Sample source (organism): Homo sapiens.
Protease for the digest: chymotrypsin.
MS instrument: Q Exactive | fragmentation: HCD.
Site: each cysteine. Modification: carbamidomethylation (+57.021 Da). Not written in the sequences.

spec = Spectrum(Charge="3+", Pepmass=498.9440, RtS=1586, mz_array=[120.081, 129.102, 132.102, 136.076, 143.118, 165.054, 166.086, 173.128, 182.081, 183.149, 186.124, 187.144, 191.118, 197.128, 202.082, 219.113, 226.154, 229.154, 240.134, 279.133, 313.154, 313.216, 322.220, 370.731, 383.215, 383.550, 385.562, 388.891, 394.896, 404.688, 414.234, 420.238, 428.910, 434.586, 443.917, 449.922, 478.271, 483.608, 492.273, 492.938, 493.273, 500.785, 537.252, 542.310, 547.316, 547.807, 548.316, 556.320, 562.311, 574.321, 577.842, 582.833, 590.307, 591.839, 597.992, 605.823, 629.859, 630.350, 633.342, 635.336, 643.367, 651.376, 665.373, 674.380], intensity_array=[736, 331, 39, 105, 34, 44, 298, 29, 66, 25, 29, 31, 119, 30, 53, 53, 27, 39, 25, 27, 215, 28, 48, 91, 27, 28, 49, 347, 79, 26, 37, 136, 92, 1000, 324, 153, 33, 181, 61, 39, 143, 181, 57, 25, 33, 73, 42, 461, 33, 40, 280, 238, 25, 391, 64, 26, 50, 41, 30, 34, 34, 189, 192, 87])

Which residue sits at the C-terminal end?
F = phenylalanine.

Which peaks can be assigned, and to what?
y1 at 166.086, y2 at 313.154, b5(2+) at 313.216, b6(2+) at 370.731, b9(2+) at 492.273, b10(2+) at 556.320, b11(2+) at 591.839, b12(2+) at 665.373, b10-H2O(2+) at 547.316, b10-NH3(2+) at 547.807, b11-H2O(2+) at 582.833, precursor-H2O(3+) at 492.938, precursor-NH3(3+) at 493.273, immonium F at 120.081

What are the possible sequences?
RKIARDEGGKAFF (secure)

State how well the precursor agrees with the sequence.
That is an error of -0.1 ppm, since the calculated m/z is 498.9440.